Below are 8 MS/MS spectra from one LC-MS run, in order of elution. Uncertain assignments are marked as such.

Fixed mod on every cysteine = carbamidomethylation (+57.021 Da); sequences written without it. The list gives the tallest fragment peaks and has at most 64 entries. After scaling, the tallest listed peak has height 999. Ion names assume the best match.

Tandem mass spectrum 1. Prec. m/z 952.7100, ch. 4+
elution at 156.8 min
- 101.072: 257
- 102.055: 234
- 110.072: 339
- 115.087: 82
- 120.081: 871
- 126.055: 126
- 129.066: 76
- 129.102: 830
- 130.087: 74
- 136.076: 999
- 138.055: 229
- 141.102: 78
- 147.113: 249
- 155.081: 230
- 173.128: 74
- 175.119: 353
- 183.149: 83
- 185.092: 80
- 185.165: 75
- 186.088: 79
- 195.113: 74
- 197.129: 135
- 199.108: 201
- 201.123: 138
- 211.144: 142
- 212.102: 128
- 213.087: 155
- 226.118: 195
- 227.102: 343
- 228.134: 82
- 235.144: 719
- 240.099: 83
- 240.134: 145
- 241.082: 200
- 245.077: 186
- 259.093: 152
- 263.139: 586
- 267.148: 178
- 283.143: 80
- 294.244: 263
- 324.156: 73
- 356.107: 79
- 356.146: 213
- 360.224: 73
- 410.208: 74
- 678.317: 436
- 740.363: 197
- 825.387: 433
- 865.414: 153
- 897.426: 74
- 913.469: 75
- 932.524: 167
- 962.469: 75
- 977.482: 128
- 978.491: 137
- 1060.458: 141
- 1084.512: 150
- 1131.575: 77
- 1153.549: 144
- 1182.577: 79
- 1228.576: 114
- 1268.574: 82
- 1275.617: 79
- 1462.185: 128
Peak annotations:
y_1 +R: 175.12
y_6: 678.32
y_7 +F: 825.39
y_10 +SIQ: 1153.55
y_11 +D: 1268.57
y_29+++: 1084.51
y_31+++ +FF: 1182.58
b_2 +VY: 263.14
b_3 +F: 410.21
y_22-NH3++: 1275.62
a_2: 235.14
int(IS-CO): 173.13
int(Q(deam)P-CO): 199.11
int(IS): 201.12
int(Q(deam)P): 227.10
int(Q(deam)PE): 356.15
immonium Q: 101.07
immonium E: 102.06
immonium H: 110.07
immonium F: 120.08
immonium Y: 136.08
Hits:
1. VYFFGSGQ(deam)PEKISELEFHTDKVDSIQFSNTSNR: 60%
2. VYFFGSGQPEKISELEFHTDKVDSIQFSNTSNR at M+1: 30%
Protein match: PH-interacting protein (PHIP, Q8WWQ0); Position in protein: 347-379; Species: Homo sapiens; Observed mass: 3806.811 Da

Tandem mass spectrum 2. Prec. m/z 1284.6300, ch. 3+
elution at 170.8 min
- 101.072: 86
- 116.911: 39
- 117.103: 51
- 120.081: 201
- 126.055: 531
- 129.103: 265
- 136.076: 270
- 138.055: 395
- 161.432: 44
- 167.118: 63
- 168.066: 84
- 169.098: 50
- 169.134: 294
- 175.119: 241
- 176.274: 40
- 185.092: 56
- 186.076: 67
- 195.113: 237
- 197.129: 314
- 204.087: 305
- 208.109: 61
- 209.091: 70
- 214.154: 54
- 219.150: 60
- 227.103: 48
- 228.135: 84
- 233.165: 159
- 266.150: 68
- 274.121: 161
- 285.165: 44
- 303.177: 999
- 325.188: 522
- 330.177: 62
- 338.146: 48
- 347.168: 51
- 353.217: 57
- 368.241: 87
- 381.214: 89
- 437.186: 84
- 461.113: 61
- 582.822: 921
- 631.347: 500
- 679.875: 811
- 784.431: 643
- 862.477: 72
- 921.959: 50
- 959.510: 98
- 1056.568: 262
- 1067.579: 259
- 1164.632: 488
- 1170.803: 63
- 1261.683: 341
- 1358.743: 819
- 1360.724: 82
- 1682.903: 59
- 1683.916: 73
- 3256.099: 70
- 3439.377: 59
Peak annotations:
y_1 +R: 175.12
y_2 +Q: 303.18
y_7: 784.43
y_10 +PSV: 1067.58
y_11 +P: 1164.63
y_11++: 582.82
y_12 +P: 1261.68
y_12++: 631.35
y_13 +P: 1358.74
y_13++: 679.88
y_16 +PVQ: 1682.90
b_3 +SNK: 330.18
y_2-H2O: 285.17
int(PP-CO): 167.12
int(PV-CO): 169.13
int(PS): 185.09
int(PP): 195.11
int(PV): 197.13
int(EP-H2O): 209.09
int(EP): 227.10
int(VQ): 228.14
int(PVQ): 325.19
int(PPSV): 381.21
int(DDDD): 461.11
immonium Q: 101.07
immonium F: 120.08
y_16 M+1: 1683.92
Hits:
1. SNKFQNSSVEDDDDVVFIEPVQPPPPSVPVVADQR at M+1: 55%
2. SNKFQNSSVEDDDDVVFIEPVQ(deam)PPPPSVPVVADQR: 15%
3. SNKFQN(deam)SSVEDDDDVVFIEPVQPPPPSVPVVADQR: 10%
4. SNKFQ(deam)NSSVEDDDDVVFIEPVQPPPPSVPVVADQR: 5%
Protein match: Zinc finger MYM-type protein 2 (ZMYM2, Q9UBW7); Position in protein: 46-80; Species: Homo sapiens; Observed mass: 3850.868 Da (M+1 peak)

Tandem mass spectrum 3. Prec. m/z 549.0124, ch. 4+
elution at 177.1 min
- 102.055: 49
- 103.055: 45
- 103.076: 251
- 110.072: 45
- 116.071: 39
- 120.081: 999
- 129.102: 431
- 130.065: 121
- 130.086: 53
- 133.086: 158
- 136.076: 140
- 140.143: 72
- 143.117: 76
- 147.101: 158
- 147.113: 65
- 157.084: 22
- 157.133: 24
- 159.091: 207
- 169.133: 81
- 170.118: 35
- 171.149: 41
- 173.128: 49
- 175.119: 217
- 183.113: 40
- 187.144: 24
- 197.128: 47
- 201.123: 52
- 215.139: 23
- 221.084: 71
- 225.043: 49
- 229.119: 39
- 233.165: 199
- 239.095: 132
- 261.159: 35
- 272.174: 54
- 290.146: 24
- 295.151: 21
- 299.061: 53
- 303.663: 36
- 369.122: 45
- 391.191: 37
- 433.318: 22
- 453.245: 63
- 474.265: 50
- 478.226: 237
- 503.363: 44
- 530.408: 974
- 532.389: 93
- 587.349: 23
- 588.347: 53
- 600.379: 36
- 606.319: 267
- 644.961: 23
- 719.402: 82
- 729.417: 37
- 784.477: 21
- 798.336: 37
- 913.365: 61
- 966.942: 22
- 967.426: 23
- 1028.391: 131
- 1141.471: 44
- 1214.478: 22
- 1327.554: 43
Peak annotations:
y_1 +R: 175.12
y_3 +SE: 391.19
y_4 +S: 478.23
y_5 +K: 606.32
y_5++: 303.66
y_6 +L: 719.40
y_7++ +W: 453.25
y_15++: 966.94
y_15+++: 644.96
b_2 +FL: 261.16
y_5-NH3++: 295.15
a_2: 233.17
immonium E: 102.06
immonium F: 120.08
immonium Y: 136.08
immonium W: 159.09
Hits:
1. FLDDYSRFEDWLKSSER: 90%
Intensity explained: 39%; Protein match: Nesprin-1 (SYNE1, Q8NF91); Position in protein: 8004-8020; Species: Homo sapiens; Observed mass: 2192.020 Da

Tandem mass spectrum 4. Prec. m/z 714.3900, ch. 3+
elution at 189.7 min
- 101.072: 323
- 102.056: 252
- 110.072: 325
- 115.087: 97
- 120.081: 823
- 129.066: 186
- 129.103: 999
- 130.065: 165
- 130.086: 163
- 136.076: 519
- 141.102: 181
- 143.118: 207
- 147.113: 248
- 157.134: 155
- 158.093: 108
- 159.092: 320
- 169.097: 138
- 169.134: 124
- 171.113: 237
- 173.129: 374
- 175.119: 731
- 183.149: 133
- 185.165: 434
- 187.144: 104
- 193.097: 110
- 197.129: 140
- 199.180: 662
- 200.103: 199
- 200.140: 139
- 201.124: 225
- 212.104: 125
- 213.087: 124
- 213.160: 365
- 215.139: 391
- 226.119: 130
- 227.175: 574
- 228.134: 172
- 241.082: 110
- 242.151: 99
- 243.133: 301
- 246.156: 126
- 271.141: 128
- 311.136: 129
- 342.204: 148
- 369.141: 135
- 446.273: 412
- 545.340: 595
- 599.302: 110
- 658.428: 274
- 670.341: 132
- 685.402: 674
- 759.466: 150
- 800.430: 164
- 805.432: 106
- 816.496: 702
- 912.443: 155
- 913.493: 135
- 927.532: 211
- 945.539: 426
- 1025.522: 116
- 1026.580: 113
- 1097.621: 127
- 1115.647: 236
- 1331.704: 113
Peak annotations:
y_1 +R: 175.12
y_2 +A: 246.16
y_4 +SL: 446.27
y_5 +V: 545.34
y_6 +L: 658.43
y_7 +T: 759.47
y_8 +G: 816.50
y_9 +E: 945.54
y_11 +GL: 1115.65
b_2 +VL: 213.16
b_3 +E: 342.20
b_5 +EQ: 599.30
b_6 +A: 670.34
b_8 +QN: 912.44
b_9 +L: 1025.52
y_1-NH3: 158.09
y_9-H2O: 927.53
a_2: 185.17
immonium Q: 101.07
immonium E: 102.06
Hits:
1. VLEEQAQNLGLEGTLVSLAR at M+1: 90%
Intensity explained: 36%; Protein match: Protein mono-ADP-ribosyltransferase PARP10 (PARP10, Q53GL7); Position in protein: 149-168; Species: Homo sapiens; Observed mass: 2140.148 Da (M+1 peak)

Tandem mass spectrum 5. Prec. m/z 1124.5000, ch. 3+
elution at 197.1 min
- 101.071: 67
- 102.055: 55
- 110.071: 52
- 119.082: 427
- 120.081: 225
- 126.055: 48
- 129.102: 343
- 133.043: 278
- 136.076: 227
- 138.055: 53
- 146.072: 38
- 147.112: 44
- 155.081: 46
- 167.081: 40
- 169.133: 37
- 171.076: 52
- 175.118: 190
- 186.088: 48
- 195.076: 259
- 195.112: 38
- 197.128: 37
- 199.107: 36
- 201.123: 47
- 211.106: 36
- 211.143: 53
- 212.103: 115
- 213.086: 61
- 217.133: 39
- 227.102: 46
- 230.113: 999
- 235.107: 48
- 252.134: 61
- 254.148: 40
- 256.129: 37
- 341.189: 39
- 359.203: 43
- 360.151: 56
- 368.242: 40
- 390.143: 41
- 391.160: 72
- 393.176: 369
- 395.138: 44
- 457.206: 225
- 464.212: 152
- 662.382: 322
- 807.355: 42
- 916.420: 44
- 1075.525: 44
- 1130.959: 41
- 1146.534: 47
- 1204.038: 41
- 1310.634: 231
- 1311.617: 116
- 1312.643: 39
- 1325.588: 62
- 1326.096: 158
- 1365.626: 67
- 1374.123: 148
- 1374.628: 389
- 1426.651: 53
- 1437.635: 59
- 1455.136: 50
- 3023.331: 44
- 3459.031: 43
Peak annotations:
y_1 +R: 175.12
y_6: 662.38
y_13: 1311.62
y_14 +D: 1426.65
y_21++: 1146.53
y_22++ +D: 1204.04
y_24++ +PF: 1326.10
y_25++ +P: 1374.63
b_2 +TQ: 230.11
b_3 +Y: 393.18
b_4 +A: 464.21
y_25-H2O++: 1365.63
b_2-H2O: 212.10
b_2-NH3: 213.09
int(GAG): 186.09
int(PP): 195.11
int(LS): 201.12
int(YA): 235.11
int(YAC): 395.14
int(PPFD): 457.21
immonium Q: 101.07
immonium E: 102.06
immonium F: 120.08
immonium C(cam): 133.04
immonium Y: 136.08
Hits:
1. TQYACPPFDLTECSFKDGAGN(deam)SFDLSSLSR: 90%
Intensity explained: 60%; Protein match: Cation-independent mannose-6-phosphate receptor (IGF2R, P11717); Position in protein: 1357-1386; Species: Homo sapiens; Observed mass: 3370.478 Da

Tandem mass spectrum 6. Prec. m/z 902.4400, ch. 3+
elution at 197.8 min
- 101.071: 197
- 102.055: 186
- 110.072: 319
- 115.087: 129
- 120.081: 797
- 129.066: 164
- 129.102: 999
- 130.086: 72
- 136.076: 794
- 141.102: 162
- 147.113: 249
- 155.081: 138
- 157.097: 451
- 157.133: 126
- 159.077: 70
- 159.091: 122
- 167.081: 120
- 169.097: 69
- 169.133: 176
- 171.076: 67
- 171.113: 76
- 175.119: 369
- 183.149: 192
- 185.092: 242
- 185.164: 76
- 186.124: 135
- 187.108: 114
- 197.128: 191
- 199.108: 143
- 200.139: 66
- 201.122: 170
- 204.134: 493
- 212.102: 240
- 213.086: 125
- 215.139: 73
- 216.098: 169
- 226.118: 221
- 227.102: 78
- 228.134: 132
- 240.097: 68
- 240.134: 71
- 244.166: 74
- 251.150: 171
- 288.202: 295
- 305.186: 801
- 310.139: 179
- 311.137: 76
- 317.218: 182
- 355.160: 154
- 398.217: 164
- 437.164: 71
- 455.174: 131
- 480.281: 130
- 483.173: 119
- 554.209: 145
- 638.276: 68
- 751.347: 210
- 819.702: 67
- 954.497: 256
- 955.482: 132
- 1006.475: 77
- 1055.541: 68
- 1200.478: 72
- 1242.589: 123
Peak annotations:
y_1 +K: 147.11
y_2 +G: 204.13
y_3 +I: 317.22
y_4 +Y: 480.28
y_8: 954.50
y_9 +T: 1055.54
b_2 +SP: 185.09
y_1-H2O: 129.10
y_1-NH3: 130.09
y_2-H2O: 186.12
y_2-NH3: 187.11
b_2-H2O: 167.08
b_21-H2O++: 1242.59
a_2: 157.10
immonium E: 102.06
immonium F: 120.08
immonium Y: 136.08
Hits:
1. SPNTEEIFNM(ox)LTKETPETFYIGK: 90%
Intensity explained: 43%; Protein match: Transcription elongation factor SPT6 (SUPT6H, Q7KZ85); Position in protein: 1143-1165; Species: Homo sapiens; Observed mass: 2704.298 Da

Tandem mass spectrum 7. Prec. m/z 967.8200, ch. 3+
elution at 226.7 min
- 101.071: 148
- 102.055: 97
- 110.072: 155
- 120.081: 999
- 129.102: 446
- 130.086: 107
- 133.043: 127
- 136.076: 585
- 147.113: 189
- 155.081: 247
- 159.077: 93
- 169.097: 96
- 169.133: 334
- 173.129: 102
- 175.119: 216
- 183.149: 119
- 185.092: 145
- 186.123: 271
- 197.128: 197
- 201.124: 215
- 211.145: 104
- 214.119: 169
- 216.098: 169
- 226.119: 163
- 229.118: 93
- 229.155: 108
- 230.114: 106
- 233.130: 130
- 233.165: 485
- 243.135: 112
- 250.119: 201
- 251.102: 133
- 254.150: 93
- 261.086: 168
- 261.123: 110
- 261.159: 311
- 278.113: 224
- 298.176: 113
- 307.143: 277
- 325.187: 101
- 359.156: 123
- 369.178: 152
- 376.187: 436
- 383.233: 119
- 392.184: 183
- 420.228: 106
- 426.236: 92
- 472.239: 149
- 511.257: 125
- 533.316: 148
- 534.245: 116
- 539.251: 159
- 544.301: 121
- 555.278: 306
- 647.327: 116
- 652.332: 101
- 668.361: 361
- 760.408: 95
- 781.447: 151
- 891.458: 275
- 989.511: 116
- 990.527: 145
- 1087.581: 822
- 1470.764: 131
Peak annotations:
y_1 +K: 147.11
y_2 +C: 307.14
y_3 +I: 420.23
y_4 +L: 533.32
y_7 +TQE: 891.46
y_8 +V: 990.53
y_9 +P: 1087.58
b_2 +FL: 261.16
b_3 +D: 376.19
b_4 +Y: 539.25
b_5 +L: 652.33
y_1-H2O: 129.10
y_1-NH3: 130.09
a_2: 233.17
a_4: 511.26
int(PV-CO): 169.13
int(LS-CO): 173.13
int(IP-CO): 183.15
int(PV): 197.13
int(LS): 201.12
int(IP): 211.15
int(NT): 216.10
int(LD): 229.12
int(TQ): 230.11
int(EL): 243.14
int(PVT): 298.18
int(TQE): 359.16
int(LDY): 392.18
int(PVTQ): 426.24
int(TQEL): 472.24
int(PVTQE): 555.28
int(PVTQEL): 668.36
immonium Q: 101.07
immonium E: 102.06
immonium F: 120.08
immonium C(cam): 133.04
immonium Y: 136.08
Hits:
1. FLDYLSDLCVSNTTAIPVTQELICK at M+1: 90%
Intensity explained: 69%; Protein match: Inositol 1,4,5-trisphosphate-gated calcium channel ITPR2 (ITPR2, Q14571); Position in protein: 630-654; Species: Homo sapiens; Observed mass: 2900.438 Da (M+1 peak)

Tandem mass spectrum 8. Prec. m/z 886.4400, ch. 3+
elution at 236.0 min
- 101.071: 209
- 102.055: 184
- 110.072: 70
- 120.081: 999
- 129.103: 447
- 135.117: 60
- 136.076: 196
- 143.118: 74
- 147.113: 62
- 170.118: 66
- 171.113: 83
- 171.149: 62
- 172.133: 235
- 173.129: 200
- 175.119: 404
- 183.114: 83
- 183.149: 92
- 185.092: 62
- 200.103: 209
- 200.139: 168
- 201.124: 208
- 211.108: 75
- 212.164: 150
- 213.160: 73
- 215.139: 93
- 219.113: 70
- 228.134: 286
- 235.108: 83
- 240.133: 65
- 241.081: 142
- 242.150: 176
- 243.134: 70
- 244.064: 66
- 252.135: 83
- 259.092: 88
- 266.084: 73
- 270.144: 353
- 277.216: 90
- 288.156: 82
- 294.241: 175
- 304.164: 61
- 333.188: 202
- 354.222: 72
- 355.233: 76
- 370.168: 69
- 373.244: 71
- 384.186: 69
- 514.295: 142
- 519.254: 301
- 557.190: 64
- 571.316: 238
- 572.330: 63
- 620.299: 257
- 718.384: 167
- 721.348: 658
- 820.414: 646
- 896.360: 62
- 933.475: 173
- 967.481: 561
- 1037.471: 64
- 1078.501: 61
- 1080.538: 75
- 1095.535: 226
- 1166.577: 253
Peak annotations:
y_1 +R: 175.12
y_3 +SA: 333.19
y_5 +GE: 519.25
y_6 +T: 620.30
y_7 +T: 721.35
y_8 +V: 820.41
y_9 +F: 967.48
y_10 +Q: 1095.54
y_11 +A: 1166.58
b_2 +LS: 201.12
b_3 +S: 288.16
b_2-H2O: 183.11
b_3-H2O: 270.14
a_2: 173.13
int(GL-CO): 143.12
int(GL): 171.11
int(AQ): 200.10
int(IV): 213.16
int(LE-CO): 215.14
int(FA): 219.11
int(SF): 235.11
int(EE-H2O): 241.08
int(LE): 243.13
int(EE): 259.09
immonium Q: 101.07
immonium E: 102.06
immonium F: 120.08
Hits:
1. LSSIVGLEEEAQSFAQFVTTGESAR at M+1: 75%
2. LSSIVGLEEEAQ(deam)SFAQFVTTGESAR: 10%
Protein match: Nesprin-1 (SYNE1, Q8NF91); Position in protein: 1497-1521; Species: Homo sapiens; Observed mass: 2656.298 Da (M+1 peak)

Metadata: organism=Homo sapiens. Experimental condition: material: peripheral blood mononuclear cells; treatment: inflammatory stimulation plus dexamethasone; extract: nuclear proteins; method: Q Exactive LC-MS/MS. Enzymatic digestion was performed using trypsin. Precursors were fragmented using HCD.